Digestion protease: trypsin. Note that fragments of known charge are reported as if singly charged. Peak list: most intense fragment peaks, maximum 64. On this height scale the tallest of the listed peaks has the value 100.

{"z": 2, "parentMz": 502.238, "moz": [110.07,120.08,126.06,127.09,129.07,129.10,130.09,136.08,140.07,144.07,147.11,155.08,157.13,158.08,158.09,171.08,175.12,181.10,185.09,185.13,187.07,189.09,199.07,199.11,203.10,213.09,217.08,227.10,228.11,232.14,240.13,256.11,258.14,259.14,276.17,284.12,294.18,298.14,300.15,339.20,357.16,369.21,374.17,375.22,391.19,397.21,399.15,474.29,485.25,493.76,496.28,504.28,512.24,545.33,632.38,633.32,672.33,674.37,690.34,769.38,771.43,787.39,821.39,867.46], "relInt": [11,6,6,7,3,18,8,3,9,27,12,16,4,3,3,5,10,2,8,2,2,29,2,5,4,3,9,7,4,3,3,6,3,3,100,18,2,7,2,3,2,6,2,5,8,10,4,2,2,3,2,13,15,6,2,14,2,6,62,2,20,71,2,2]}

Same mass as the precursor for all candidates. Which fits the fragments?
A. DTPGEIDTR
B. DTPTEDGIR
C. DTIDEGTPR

A. b and y ions with a match: 8 for A, 4 for B and 3 for C.

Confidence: near certain
Annotation: y2 at 276.17 | y7 at 787.39 | y6 at 690.34 | a2 at 189.09 | int PGE at 284.12 | int PG at 155.08 | int PGEID at 512.24 | y5 at 633.32 | y4 at 504.28 | int PGEI at 397.21 | y1 at 175.12 | b2 at 217.08 | y3 at 391.19 | int PG-CO at 127.09 | int TP at 199.11 | y2-NH3 at 259.14 | y1-NH3 at 158.09 | y7-H2O at 769.38 | y3-NH3 at 374.17 | int TP-H2O at 181.10 | int GEI at 300.15 | y6-H2O at 672.33 | int GE at 187.07 | b2-H2O at 199.07